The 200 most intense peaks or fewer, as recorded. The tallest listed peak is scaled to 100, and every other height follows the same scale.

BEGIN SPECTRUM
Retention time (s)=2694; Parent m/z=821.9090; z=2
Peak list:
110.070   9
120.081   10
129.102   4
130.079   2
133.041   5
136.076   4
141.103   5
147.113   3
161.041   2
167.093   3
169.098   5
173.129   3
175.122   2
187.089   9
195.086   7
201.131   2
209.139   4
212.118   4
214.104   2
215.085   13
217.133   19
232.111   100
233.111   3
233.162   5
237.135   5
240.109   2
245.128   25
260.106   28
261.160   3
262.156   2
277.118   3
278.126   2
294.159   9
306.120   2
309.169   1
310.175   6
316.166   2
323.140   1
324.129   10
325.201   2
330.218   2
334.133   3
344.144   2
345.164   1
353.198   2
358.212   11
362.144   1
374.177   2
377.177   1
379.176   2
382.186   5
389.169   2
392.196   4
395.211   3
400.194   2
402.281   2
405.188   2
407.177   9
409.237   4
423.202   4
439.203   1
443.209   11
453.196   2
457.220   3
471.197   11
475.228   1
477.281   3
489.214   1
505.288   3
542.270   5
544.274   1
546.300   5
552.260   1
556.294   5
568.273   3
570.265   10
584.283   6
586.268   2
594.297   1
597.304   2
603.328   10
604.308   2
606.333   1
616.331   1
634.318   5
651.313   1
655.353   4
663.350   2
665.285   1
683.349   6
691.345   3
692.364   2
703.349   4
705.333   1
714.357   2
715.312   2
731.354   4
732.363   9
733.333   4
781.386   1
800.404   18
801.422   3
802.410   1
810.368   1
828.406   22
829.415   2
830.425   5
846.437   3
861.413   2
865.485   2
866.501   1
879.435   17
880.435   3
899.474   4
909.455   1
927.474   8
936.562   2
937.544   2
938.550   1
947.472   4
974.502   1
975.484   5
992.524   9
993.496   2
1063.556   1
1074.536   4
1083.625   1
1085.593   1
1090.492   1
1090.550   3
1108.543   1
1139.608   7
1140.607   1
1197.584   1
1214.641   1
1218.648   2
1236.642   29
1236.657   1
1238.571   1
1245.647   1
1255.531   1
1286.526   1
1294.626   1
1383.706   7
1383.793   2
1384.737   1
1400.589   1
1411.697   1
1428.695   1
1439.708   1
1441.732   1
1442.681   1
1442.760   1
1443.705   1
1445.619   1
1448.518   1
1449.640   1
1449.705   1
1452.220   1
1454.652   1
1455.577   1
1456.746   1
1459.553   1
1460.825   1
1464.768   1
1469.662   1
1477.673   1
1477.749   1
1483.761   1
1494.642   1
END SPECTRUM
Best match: C(cam)VFPFIFEGHVYK
Conf.: 99%
Runners-up: none close
Modifications: carbamidomethylation on C1
Elemental formula: C81H111N17O18S
Calculated monoisotopic mass: 1641.8014 Da
Precursor error: +1.3 ppm
Share of listed intensity explained: 58%
Bonds covered: 11 of 12
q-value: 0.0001
Protein match: Epididymal protein 52 (EP52-c1, O97690)
Protein positions: 427-439
Organism: Oryctolagus cuniculus
Order taken from the database: C1-V2
Assignments: 147.113 = y1 +K, 310.175 = y2 +Y, 409.237 = y3 +V, 546.300 = y4 +H, 603.328 = y5 +G, 732.363 = y6 +E, 879.435 = y7 +F, 992.524 = y8 +I, 1139.608 = y9 +F, 1236.642 = y10 +P, 1383.706 = y11 +F, 692.364 = y11(2+), 260.106 = b2 +C(cam)V, 407.177 = b3 +F, 129.102 = y1-H2O, 714.357 = y6-H2O, 861.413 = y7-H2O, 974.502 = y8-H2O, 975.484 = y8-NH3, 1218.648 = y10-H2O, 683.349 = y11-H2O(2+), 1464.768 = y12-H2O, 389.169 = b3-H2O, 133.041 = a1, 232.111 = a2, 379.176 = a3, 167.093 = internal GH-CO, 195.086 = internal GH, 209.139 = internal HV-CO, 217.133 = internal FP-CO, 237.135 = internal HV, 245.128 = internal FP, 261.160 = internal FI, 277.118 = internal FE, 294.159 = internal GHV, 306.120 = internal EGH-H2O, 324.129 = internal EGH, 358.212 = internal PFI, 392.196 = internal FPF, 423.202 = internal EGHV, 457.220 = internal GHVY, 471.197 = internal FEGH, 691.345 = internal PFIFEG, 110.070 = Imm-H, 120.081 = Imm-F, 136.076 = Imm-Y, 880.435 = y7 isotope, 1140.607 = y9 isotope

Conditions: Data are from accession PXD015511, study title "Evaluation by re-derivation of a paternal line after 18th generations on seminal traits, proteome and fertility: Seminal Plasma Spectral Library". The sample under study is from Oryctolagus cuniculus. The sample: strain: paternal line R; material: seminal plasma; extract: 1D SDS-PAGE gel slices, in-gel trypsin digest. Peptides were produced with trypsin as the protease. The mass spectrometer was TripleTOF 5600.